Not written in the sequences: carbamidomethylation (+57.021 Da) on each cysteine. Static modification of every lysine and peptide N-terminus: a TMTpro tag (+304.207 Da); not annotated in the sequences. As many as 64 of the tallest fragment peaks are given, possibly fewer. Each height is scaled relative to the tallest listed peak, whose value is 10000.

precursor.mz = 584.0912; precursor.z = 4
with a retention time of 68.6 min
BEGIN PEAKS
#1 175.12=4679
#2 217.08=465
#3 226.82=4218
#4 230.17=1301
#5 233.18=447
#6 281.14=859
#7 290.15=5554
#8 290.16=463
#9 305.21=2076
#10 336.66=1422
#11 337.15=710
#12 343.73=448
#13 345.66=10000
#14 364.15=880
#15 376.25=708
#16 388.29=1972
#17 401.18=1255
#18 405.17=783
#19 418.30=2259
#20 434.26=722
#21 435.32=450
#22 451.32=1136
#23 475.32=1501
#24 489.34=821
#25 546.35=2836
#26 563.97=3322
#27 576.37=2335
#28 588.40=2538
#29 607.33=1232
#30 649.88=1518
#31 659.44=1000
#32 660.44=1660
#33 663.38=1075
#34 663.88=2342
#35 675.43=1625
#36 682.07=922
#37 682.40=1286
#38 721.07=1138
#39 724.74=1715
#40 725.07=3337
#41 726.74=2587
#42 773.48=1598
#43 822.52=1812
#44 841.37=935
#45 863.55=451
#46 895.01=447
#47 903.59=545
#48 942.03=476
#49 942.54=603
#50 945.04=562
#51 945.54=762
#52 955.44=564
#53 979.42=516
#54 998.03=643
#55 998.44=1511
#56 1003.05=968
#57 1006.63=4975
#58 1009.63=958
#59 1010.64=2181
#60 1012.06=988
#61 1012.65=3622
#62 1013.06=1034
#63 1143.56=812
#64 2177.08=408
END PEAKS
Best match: LQINLKPLDERDDR
Confidence: 99%
PTMs: only the fixed ones
Calculated mass: 2332.3360 Da
Error: -0.1 ppm
Cleavages seen: 9 of 13
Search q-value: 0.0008
Observed mass: 2332.336 Da
Residues whose order the peaks leave open: L5-D9
Ions assigned: {"175.12": "y1", "281.14": "y4^2", "290.15": "y2", "305.21": "intact tag", "336.66": "y5-18^2", "337.15": "y5-17^2", "345.66": "y5^2", "401.18": "internal DER", "405.17": "y3", "418.30": "b1", "546.35": "b2", "659.44": "b3", "660.44": "internal NLK", "682.07": "b12^3", "682.40": "b12^3 iso1", "773.48": "b4", "822.52": "b9^2"}

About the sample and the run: Peptides were generated by digestion with trypsin. The instrument was Orbitrap Fusion Lumos.